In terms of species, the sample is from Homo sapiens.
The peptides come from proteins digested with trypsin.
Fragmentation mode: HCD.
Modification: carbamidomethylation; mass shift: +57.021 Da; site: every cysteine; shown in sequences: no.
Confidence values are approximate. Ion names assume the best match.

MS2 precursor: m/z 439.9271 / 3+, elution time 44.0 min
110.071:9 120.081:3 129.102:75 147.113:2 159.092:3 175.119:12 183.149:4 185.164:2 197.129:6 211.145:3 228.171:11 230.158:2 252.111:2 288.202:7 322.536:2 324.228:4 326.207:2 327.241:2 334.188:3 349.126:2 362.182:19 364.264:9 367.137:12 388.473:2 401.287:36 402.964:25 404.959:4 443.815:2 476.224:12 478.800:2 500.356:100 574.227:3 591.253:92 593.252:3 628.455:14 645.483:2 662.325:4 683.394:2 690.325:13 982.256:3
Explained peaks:
- y1 +R, 175.119
- y2 +L, 288.202
- y3 +L, 401.287
- y4 +V, 500.356
- y5 +K, 628.455
- y6++ +V, 364.264
- y8++ +ND, 478.800
- b3 +[-17.0265]-QIH, 362.182
- b4 +N, 476.224
- b5 +D, 591.253
- b6 +V, 690.325
- b5-NH3, 574.227
- a2, 197.129
- a3, 334.188
- a6, 662.325
- internal-VK, 228.171
- internal-HN, 252.111
- internal-VKV, 327.241
- internal-HND, 367.137
- immonium H, 110.071
ID: [-17.0265]-QIHNDVKVLLR, 0.99
Modified residues: cyclisation to pyroglutamate on the N-terminus
Chemical formula: C59H100N18O16
Calculated mass: 1316.7565 Da
Error: +2.3 ppm
Intensity explained: 72%
Cleavages seen: 8 of 10
From protein: Conserved oligomeric Golgi complex subunit 6 (COG6, Q9Y2V7)
Taxon: Homo sapiens
Observed mass: 1316.759 Da
Residues the ladder does not order: Q1-H3